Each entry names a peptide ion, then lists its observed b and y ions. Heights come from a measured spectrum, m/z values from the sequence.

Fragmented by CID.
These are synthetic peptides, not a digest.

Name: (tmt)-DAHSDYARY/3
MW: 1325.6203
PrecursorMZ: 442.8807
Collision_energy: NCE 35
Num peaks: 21
182.081 2 y1
277.150 69 b3++
286.645 5 y4++
320.666 29 b4++
338.182 4 y2
344.158 6 y5++
345.197 100 b1
378.180 47 b5++
387.674 5 y6++
409.219 17 y3
416.234 54 b2
456.204 6 y7++
459.711 5 b6++
491.723 79 y8++
495.230 3 b7++
553.293 20 b3
572.283 55 y4
573.281 8 b8++
640.325 1 b4
687.310 39 y5
774.342 72 y6

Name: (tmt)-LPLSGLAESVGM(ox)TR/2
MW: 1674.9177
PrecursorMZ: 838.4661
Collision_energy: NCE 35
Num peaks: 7
343.254 58 b1
666.324 17 y6
667.343 8 y13++
810.529 8 b6
1010.608 17 b8
1123.541 8 y11
1333.678 100 y13

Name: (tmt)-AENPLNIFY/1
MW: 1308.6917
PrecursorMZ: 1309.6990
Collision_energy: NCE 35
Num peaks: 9
430.250 6 b2
544.293 20 b3
641.346 6 b4
754.430 16 b5
766.413 3 y6
868.473 71 b6
880.456 1 y7
981.557 100 b7
1128.625 56 b8

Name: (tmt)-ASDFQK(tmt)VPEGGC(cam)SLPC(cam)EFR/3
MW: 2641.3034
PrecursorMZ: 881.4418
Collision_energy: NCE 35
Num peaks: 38
301.207 6 b1
322.187 17 y2
388.239 5 b2
451.230 2 y3
503.266 59 b3
563.244 1 y9++
568.329 90 b6++
611.261 1 y4
617.863 96 b7++
650.335 7 b4
666.390 7 b8++
704.803 10 y12++
708.313 39 y5
730.911 41 b9++
759.422 11 b10++
778.393 12 b5
787.933 8 b11++
821.397 9 y6
867.948 9 b12++
908.429 7 y7
911.464 22 b13++
932.966 12 y14++
968.006 46 b14++
996.995 5 y15++
1016.532 1 b15++
1068.460 5 y8
1070.530 100 y16++
1096.548 7 b16++
1125.482 8 y9
1128.043 6 y17++
1135.651 8 b6
1161.069 22 b17++
1171.559 16 y18++
1182.503 33 y10
1234.720 38 b7
1311.546 5 y11
1408.598 94 y12
1507.667 7 y13

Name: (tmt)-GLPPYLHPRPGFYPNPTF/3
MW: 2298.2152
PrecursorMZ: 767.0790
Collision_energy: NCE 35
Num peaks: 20
267.134 1 y2
364.187 13 y3
400.276 5 b2
504.297 18 b7++
575.282 9 y5
630.874 8 b9++
646.825 4 y11++
715.354 6 y12++
738.346 3 y6
757.445 5 b5
781.446 9 b12++
862.977 33 b13++
870.529 17 b6
911.504 3 b14++
950.481 1 y16++
968.525 100 b15++
1007.588 5 b7
1039.488 4 y9
1292.642 12 y11
1429.701 1 y12

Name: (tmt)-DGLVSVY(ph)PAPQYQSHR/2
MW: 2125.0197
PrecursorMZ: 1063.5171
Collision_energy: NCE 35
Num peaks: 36
345.197 34 b1
399.210 4 y3
402.219 19 b2
515.303 48 b3
527.268 25 y4
542.270 5 y9++
614.371 62 b4
663.785 5 y10++
690.332 11 y5
701.403 27 b5
713.319 2 y11++
756.835 7 y12++
800.472 48 b6
806.369 5 y13++
818.390 11 y6
862.911 7 y14++
891.422 24 y15++
915.443 53 y7
976.461 15 b15++
986.480 19 y8
1043.501 46 b7
1083.533 100 y9
1140.554 7 b8
1211.591 28 b9
1308.644 8 b10
1326.563 67 y10
1425.631 13 y11
1436.702 10 b11
1512.663 63 y12
1599.766 15 b12
1611.732 10 y13
1724.816 3 y14
1727.824 7 b13
1781.837 32 y15
1814.856 3 b14
1951.915 9 b15

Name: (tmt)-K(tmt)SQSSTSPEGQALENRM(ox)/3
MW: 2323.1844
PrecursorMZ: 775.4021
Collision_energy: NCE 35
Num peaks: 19
401.763 12 b3++
436.197 12 y3
445.279 12 b4++
488.795 25 b5++
539.319 50 b6++
580.772 25 y10++
582.835 100 b7++
678.324 25 y5
695.883 75 b9++
724.393 25 b10++
749.361 25 y6
788.423 62 b11++
823.941 62 b12++
880.483 38 b13++
934.441 38 y8
945.004 88 b14++
1077.630 12 b6
1160.536 38 y10
1164.662 25 b7

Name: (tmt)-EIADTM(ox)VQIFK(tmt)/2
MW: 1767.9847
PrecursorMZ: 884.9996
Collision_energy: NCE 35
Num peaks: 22
359.213 17 b1
376.276 75 y1
472.297 17 b2
523.344 21 y2
543.334 21 b3
636.428 38 y3
649.355 4 y9++
658.361 67 b4
705.897 8 y10++
759.409 12 b5
764.487 38 y4
863.555 100 y5
906.444 4 b6
1005.512 12 b7
1010.591 4 y6
1111.638 42 y7
1133.571 12 b8
1226.665 17 y8
1246.655 8 b9
1297.702 8 y9
1393.724 25 b10
1410.786 12 y10

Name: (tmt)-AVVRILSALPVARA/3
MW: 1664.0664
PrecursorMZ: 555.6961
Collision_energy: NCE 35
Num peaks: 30
257.161 8 y5++
301.207 17 b1
317.193 4 y3
328.226 33 b4++
349.221 4 y7++
384.768 12 b5++
400.276 21 b2
416.262 8 y4
441.310 21 b6++
449.279 12 y9++
484.826 50 b7++
499.344 54 b3
505.821 50 y10++
513.314 100 y5
520.345 92 b8++
576.887 79 b9++
583.872 4 y11++
625.413 12 b10++
626.398 38 y6
633.406 12 y12++
674.948 88 b11++
682.940 25 y13++
697.436 25 y7
710.466 42 b12++
784.468 29 y8
788.517 4 b13++
881.613 4 b6
897.552 17 y9
1010.636 12 y10
1152.767 4 b9

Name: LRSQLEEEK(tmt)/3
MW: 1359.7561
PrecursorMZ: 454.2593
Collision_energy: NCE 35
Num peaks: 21
243.145 3 b4++
253.163 11 y2++
270.192 3 b2
299.687 14 b5++
317.684 36 y3++
357.224 1 b3
364.208 68 b6++
376.276 100 y1
382.205 15 y4++
428.730 69 b7++
438.747 29 y5++
485.283 18 b4
493.251 54 b8++
502.777 10 y6++
505.318 62 y2
546.293 9 y7++
598.367 21 b5
634.361 45 y3
727.410 34 b6
763.404 3 y4
856.452 8 b7

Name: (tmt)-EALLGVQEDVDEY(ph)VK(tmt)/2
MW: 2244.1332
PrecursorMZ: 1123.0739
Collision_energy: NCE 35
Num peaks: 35
359.213 11 b1
376.276 57 y1
430.250 11 b2
475.344 8 y2
543.334 24 b3
588.773 5 y7++
653.294 5 y8++
656.418 27 b4
713.440 22 b5
717.324 8 y9++
718.374 14 y3
766.858 11 y10++
795.369 8 y11++
812.508 27 b6
847.416 14 y4
908.453 5 y13++
940.567 24 b7
943.971 16 y14++
962.443 30 y5
1061.512 76 y6
1069.609 100 b8
1176.539 24 y7
1184.636 38 b9
1283.704 24 b10
1305.581 8 y8
1398.731 30 b11
1433.640 3 y9
1527.774 8 b12
1532.708 5 y10
1589.730 19 y11
1702.814 11 y12
1770.804 8 b13
1815.898 5 y13
1869.872 16 b14
1886.935 8 y14

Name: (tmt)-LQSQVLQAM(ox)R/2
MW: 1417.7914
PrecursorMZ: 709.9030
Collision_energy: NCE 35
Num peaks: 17
322.154 2 y2
343.254 90 b1
393.191 25 y3
471.313 83 b2
521.250 32 y4
558.345 25 b3
634.334 38 y5
686.403 52 b4
733.403 18 y6
785.472 100 b5
861.461 22 y7
898.556 88 b6
948.493 65 y8
1026.615 90 b7
1076.552 85 y9
1097.652 55 b8
1244.687 50 b9